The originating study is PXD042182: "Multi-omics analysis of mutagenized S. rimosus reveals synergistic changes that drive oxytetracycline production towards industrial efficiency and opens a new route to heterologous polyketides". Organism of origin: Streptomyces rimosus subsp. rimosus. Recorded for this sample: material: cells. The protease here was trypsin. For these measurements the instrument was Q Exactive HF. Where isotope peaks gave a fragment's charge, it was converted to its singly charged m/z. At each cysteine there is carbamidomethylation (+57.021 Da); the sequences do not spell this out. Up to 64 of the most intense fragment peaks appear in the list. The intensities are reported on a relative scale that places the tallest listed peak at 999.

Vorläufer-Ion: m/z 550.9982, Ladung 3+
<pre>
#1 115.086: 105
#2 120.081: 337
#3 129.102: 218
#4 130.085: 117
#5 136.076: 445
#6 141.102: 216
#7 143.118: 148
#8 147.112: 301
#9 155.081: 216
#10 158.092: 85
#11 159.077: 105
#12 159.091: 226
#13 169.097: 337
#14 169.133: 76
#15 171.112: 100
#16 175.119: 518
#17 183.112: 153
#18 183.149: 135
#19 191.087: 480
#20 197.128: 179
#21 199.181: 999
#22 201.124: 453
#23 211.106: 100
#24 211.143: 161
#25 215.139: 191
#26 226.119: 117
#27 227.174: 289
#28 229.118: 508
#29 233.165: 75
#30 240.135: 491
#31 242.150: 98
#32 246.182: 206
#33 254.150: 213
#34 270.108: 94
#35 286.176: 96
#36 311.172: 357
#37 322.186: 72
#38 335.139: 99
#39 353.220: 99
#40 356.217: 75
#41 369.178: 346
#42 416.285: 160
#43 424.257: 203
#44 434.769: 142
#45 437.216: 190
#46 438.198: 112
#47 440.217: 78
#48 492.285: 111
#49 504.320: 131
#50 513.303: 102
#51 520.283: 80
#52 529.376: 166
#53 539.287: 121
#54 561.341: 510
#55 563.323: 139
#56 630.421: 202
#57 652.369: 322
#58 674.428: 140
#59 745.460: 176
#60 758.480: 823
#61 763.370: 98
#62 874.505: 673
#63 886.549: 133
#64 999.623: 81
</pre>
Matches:
* EVLPAAALQGATLAVVK (prob. 0.99)
PTMs: none
Formula: C75H131N19O22
Calculated monoisotopic mass: 1649.9716 Da
Precursor error: +0.7 ppm
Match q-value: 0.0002
Observed mass: 1649.973 Da
Stretches of unproven order: E1-V2, L3-A7, G10-A11, A14-V15
Fragment annotation: y8 at 758.480, b2 at 229.118, int(PAA) at 240.135, a2 at 201.124, int(PAAA) at 311.172, b7 at 652.369, y1 at 147.112, y1-18 at 129.102, y2 at 246.182, int(PAAAL) at 424.257, y6 at 630.421, y5 at 529.376, y4 at 416.285, y9-18^2+ at 434.769, b6-18 at 563.323, y9 at 886.549, y1-17 at 130.085, b5-18 at 492.285, b2-18 at 211.106, int(LPAA) at 353.220, int(ATL) at 286.176, y10 at 999.623